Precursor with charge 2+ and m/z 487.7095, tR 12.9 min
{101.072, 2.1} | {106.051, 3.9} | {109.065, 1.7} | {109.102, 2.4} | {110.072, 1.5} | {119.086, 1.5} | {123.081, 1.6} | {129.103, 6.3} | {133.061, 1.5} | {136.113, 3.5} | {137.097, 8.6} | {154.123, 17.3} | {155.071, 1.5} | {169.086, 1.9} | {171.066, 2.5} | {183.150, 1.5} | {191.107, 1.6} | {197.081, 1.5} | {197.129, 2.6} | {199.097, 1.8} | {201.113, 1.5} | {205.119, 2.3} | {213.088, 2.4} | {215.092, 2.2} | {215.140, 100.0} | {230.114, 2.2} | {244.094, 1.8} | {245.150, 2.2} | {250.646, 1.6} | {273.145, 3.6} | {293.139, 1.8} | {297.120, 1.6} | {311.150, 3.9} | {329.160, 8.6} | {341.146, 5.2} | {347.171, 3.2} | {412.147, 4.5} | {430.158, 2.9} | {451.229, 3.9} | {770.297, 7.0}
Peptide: EGAGDPDQVS
Posterior probability: 90%
Modifications: none | Monoisotopic mass: 973.3989 Da | Error: +5.7 ppm | Bonds covered: 3 of 9 | From protein: VIP peptides (Vip, P32648) | Species: Mus musculus | Measured neutral mass: 973.404 Da | Order not fixed by the main ion series: E1-D5, P6-Q8
Ions assigned:
y1 106.051
y2 205.119
b5 430.158
b8 770.297
b4-H2O 297.120
b5-H2O 412.147
a3 230.114
imm(Q) 101.072

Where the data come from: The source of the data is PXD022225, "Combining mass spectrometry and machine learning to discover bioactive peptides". Material from Mus musculus was analysed. Conditions of this sample: material: brain; strain: C57BL/KS; genotype: Lepr db/+; health: lean control; time: age 15 weeks. Digestion enzyme: none used. For these spectra the fragmentation method was HCD.